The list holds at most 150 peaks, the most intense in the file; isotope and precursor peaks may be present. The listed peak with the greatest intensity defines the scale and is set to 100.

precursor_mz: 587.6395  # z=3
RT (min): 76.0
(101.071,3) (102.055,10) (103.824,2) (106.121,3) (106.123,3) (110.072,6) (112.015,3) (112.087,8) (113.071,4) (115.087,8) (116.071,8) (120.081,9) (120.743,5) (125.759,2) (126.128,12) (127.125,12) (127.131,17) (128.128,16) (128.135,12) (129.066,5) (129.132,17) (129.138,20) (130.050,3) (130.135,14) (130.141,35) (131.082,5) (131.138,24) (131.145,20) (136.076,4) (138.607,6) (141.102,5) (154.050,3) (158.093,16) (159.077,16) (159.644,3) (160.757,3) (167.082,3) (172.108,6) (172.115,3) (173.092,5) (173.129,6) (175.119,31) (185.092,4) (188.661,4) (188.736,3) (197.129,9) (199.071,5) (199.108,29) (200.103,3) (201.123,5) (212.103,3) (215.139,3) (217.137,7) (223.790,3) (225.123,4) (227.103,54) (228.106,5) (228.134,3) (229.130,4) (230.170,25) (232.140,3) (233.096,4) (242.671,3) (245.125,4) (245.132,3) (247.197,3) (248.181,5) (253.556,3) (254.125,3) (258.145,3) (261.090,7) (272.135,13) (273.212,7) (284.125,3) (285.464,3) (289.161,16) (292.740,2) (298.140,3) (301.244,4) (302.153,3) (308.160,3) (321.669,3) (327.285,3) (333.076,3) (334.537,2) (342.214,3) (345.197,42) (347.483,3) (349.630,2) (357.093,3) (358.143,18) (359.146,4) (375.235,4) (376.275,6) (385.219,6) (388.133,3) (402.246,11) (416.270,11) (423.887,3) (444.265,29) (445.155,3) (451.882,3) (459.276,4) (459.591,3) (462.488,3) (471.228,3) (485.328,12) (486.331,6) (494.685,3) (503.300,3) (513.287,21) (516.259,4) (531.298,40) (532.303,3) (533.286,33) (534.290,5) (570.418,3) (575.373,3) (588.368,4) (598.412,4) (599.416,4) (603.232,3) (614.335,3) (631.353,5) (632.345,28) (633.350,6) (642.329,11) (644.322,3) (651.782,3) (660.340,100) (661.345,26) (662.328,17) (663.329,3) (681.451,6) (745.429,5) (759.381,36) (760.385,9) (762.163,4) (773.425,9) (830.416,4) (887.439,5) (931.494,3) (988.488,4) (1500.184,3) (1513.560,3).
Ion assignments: y1 175.119, y2 232.140, y3 289.161, y4 402.246, y5 533.286, y6 662.328, y7 759.381, y8 830.416, y9 887.439, y10 988.488, b1 345.197, b2 444.265, b3 531.298, b4 660.340, b5 773.425, b7 931.494, y1-NH3 158.093, y3-NH3 272.135, y4-NH3 385.219, y5-NH3 516.259, y6-H2O 644.322, b3-H2O 513.287, b4-H2O 642.329, a2 416.270, a3 503.300, a4 632.345, a5 745.429, internal GA-CO 101.071, internal GA 129.066, internal TG-CO 131.082, internal TG 159.077, internal IT-H2O 197.129, internal PE-CO 199.108, internal IT 215.139, internal ML-CO 217.137, internal PE 227.103, internal LGG 228.134, internal EM-CO 233.096, internal ML 245.132, internal EM 261.090, internal APE 298.140, internal MLG 302.153, internal PEM 358.143, internal PEML 471.228, imm. E 102.055, imm. R-NH3 112.087, intact tag 230.170, reporter ion 126.128, reporter ion 127.125, reporter ion 127.131, reporter ion 128.128, reporter ion 128.135, reporter ion 129.132, reporter ion 129.138, reporter ion 130.135, reporter ion 130.141, reporter ion 131.138, reporter ion 131.145, internal PE iso1 228.106, internal PEM iso1 359.146, b3 iso1 532.303, y5 iso1 534.290, a4 iso1 633.350, b4 iso1 661.345, y6 iso1 663.329, y7 iso1 760.385
Leading candidate: [+229.1629]-DVSEITGAPEMLGGR 0.99
Precursor mass error: -0.6 ppm
Intensity explained: 76%
Bonds covered: 14 of 14
Source protein: Bifunctional purine biosynthesis protein ATIC (BEST:GH11240, Q9VC18)
Taxon: Drosophila melanogaster
Observed mass: 1759.897 Da
Order not fixed by the main ion series: none

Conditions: The sample material stems from Drosophila melanogaster. Sample conditions: material: whole embryos; time: 3-5 h after egg laying (post-MZT); extract: iPOND streptavidin pull-down of EdU-labelled nascent chromatin; multiplexed conditions: EdU pulse and thymidine chase replicates. Protease: trypsin. For these spectra the fragmentation method was HCD.